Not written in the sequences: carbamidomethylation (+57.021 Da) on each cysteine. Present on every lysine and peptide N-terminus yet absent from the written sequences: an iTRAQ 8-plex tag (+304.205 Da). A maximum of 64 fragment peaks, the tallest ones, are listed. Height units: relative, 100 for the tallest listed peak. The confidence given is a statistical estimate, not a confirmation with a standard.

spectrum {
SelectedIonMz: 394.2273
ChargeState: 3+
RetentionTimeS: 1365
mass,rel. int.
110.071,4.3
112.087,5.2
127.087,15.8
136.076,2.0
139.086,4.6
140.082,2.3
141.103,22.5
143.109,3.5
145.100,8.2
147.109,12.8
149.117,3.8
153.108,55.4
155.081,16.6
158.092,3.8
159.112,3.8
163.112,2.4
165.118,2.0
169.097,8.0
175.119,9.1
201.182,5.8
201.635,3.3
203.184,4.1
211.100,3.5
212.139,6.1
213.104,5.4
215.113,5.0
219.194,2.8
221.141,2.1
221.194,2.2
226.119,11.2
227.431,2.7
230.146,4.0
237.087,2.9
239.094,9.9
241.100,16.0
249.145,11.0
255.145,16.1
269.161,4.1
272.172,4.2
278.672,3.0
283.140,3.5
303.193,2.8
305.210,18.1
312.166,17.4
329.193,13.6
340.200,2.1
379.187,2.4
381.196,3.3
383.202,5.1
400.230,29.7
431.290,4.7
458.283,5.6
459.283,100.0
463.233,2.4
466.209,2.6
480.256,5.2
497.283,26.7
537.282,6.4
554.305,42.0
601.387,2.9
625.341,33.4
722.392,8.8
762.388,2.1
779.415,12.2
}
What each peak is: 112.087: imm(R-17), 127.087: internal GP-28, 141.103: internal PA-28, 155.081: internal GP, 158.092: y1-17, 169.097: internal PA, 175.119: y1, 226.119: internal GPA, 249.145: y5(2+), 255.145: y2-17, 272.172: y2, 283.140: internal GPAG, 305.210: whole tag, 312.166: y3-17, 329.193: y3, 383.202: y4-17, 400.230: y4, 431.290: a2, 459.283: b2, 480.256: y5-17, 497.283: y5, 537.282: y6-17, 554.305: y6, 625.341: y7, 722.392: y8, 762.388: y9-17, 779.415: y9
Assignment: PGPAGPAGPR
Probability: 0.99
Modified residues: only the fixed ones
Explained intensity: 68%
Backbone bonds with an ion: 9 of 9
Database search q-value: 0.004
Cleavage: one end was not made by the enzyme

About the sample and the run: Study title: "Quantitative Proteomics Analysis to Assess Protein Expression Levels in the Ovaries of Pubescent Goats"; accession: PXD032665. In terms of species, the sample is from Capra hircus. The sample: strain: Anhui white goat; material: ovary; itraq mix: prepubertal and pubertal ovaries. The peptides come from proteins digested with trypsin. Note that the instrument was Q Exactive HF.